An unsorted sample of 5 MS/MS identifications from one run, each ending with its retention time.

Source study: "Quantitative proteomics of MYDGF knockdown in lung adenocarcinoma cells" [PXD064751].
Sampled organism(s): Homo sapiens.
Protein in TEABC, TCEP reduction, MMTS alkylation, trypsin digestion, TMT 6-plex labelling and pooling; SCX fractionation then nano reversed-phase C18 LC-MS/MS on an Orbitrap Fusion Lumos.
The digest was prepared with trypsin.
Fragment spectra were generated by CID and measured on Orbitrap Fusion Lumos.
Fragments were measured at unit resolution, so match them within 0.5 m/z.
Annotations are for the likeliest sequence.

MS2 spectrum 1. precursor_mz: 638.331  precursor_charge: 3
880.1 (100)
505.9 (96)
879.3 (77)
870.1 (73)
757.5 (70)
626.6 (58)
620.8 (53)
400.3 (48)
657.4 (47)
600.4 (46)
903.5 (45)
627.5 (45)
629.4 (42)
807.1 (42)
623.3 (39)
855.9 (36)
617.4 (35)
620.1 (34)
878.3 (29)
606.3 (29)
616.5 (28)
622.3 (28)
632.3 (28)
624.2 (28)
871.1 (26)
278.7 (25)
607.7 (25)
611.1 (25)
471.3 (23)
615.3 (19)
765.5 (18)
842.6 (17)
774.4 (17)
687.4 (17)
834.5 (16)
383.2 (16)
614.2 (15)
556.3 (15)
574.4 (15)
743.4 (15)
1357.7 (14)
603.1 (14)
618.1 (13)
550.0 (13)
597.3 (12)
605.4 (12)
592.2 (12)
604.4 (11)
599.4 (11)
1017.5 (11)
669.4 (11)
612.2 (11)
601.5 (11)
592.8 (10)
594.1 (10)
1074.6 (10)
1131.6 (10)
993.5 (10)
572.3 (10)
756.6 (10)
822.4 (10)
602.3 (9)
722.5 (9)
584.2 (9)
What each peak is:
505.9 y11^2
870.1 b17^2
757.5 b14^2
400.3 y4
657.4 y14^2
600.4 b4
903.5 b7
807.1 y17^2
278.7 y5^2
471.3 b3
765.5 y7-NH3
774.4 b6
687.4 b5
834.5 b16^2
383.2 y4-NH3
614.2 y13^2
556.3 y5
1357.7 b13
1017.5 b9
669.4 b5-H2O
601.5 b4+i
1074.6 b10
1131.6 b11
822.4 y8-NH3
Likeliest peptide: [TMT6plex]-AGLESSEGGGGPERPGAR (confidence 99%)
tR = 13.2 min

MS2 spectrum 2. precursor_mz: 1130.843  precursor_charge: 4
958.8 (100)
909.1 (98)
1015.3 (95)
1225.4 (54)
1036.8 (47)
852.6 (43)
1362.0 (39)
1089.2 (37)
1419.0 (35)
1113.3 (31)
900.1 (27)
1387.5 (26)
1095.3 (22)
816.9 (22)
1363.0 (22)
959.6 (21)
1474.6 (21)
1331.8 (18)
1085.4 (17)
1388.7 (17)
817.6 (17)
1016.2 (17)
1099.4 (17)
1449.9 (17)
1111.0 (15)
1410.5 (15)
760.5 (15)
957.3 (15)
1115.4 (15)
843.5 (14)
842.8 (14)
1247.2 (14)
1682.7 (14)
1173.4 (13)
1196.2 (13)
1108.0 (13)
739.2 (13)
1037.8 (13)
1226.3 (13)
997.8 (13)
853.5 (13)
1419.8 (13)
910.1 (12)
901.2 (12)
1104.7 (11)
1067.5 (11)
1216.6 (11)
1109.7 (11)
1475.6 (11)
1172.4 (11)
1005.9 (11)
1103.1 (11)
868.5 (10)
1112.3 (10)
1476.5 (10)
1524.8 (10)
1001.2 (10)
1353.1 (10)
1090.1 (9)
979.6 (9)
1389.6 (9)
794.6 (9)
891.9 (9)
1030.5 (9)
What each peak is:
958.8 b13^2
909.1 b12^2
1015.3 b14^2
1225.4 b18^2
1036.8 y19^2
852.6 b11^2
1362.0 b21^2
1419.0 b22^2
900.1 y16^2 or b12-H2O^2
1387.5 y12
816.9 b10^2
1474.6 y13
1388.7 y12+i
760.5 b9^2
1173.4 y22^2
1475.6 y13+i
794.6 y14^2
1030.5 y8
Likeliest peptide: [TMT6plex]-QVFAENK[TMT6plex]DEIALVLFGTDGTDNPLSGGDQYQNITVHR (confidence 99%)
tR = 57.8 min

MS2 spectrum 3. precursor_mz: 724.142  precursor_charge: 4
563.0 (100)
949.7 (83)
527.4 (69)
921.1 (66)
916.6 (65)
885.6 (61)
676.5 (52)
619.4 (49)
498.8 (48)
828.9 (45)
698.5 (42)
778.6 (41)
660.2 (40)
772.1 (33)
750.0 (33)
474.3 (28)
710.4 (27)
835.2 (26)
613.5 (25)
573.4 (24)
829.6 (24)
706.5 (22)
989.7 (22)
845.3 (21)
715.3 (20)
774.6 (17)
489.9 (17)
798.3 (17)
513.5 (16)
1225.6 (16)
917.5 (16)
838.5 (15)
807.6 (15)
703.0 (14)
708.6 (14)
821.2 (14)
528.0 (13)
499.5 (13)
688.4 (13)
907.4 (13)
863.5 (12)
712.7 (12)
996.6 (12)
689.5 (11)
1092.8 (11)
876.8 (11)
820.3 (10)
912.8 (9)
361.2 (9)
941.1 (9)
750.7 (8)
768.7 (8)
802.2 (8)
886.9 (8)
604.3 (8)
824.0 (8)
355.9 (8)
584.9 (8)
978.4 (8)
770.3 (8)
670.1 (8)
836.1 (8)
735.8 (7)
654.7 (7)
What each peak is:
563.0 b8^2
949.7 b16^2
527.4 b7^2
921.1 y17^2
916.6 b6
885.6 y16^2
676.5 b10^2
619.4 b3
498.8 y8^2
828.9 y15^2
698.5 y13^2
778.6 b12^2
660.2 y18^3
772.1 y14^2
750.0 b11^2
474.3 y3
710.4 y5
835.2 b13^2
613.5 y11^2
573.4 y4
706.5 b4
989.7 y18^2
1225.6 y11
917.5 b6+i
838.5 y6
688.4 b4-H2O
863.5 b14^2
996.6 y8
1092.8 b19^2
361.2 y2
355.9 y5^2
978.4 b17^2
670.1 y12^2
Likeliest peptide: [TMT6plex]-ELFSPLHALNFGIGGDGTQHVLWR (confidence 99%)
tR = 44.8 min

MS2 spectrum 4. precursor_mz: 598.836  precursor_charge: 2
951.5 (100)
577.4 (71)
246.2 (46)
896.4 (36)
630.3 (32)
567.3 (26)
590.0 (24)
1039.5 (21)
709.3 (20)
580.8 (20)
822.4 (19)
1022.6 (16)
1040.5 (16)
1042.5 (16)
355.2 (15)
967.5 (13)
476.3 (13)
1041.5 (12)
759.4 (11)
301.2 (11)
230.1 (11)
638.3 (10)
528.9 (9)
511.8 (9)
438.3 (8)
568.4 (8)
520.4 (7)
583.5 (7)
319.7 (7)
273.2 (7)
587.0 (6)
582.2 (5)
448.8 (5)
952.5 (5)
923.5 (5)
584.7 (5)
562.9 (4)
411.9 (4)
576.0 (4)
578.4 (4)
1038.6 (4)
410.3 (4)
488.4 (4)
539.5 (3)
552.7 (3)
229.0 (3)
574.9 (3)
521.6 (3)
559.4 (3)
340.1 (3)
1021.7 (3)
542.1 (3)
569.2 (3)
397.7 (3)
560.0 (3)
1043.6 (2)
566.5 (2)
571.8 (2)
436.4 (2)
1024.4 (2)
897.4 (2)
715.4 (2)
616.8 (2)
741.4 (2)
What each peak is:
951.5 b7
246.2 y2
896.4 y8
630.3 y6
567.3 b3
590.0 parent-H2O^2
709.3 b5
822.4 b6
1022.6 b8
355.2 b5^2
476.3 b7^2
759.4 y7
301.2 b1
638.3 b4
511.8 b8^2
438.3 b2
568.4 b3+i
273.2 a1
448.8 y8^2
952.5 b7+i
923.5 a7
410.3 a2
539.5 a3
229.0 y2-NH3
559.4 y5
897.4 y8+i
741.4 y7-H2O
Likeliest peptide: [TMT6plex]-AHEAALEAR (confidence 99%)
tR = 11.1 min

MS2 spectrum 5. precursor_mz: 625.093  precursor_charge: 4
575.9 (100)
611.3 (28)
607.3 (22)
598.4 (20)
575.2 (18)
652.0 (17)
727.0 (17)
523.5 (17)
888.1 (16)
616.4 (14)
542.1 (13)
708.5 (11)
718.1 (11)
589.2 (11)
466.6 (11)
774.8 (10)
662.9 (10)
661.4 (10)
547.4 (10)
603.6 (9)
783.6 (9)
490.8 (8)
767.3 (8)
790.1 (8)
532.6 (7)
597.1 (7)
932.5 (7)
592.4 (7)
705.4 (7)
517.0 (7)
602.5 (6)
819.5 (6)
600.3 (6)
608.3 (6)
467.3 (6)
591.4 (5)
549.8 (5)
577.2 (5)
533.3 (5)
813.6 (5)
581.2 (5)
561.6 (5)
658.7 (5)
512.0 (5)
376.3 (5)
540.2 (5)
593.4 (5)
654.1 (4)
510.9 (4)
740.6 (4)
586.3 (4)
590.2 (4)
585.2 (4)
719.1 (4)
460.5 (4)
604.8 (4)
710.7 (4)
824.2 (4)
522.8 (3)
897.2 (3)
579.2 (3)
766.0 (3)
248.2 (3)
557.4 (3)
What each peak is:
598.4 y8^2
652.0 b9^2
727.0 y10^2
523.5 b7^2
542.1 y7^2
708.5 b10^2
718.1 y10-H2O^2
662.9 y9^2
783.6 y11^2
932.5 b6
819.5 b5
591.4 y3
376.3 y1
Likeliest peptide: [TMT6plex]-NM[Oxidation]AEQIIQEIYSQIQSK[TMT6plex] (confidence 99%)
tR = 46.5 min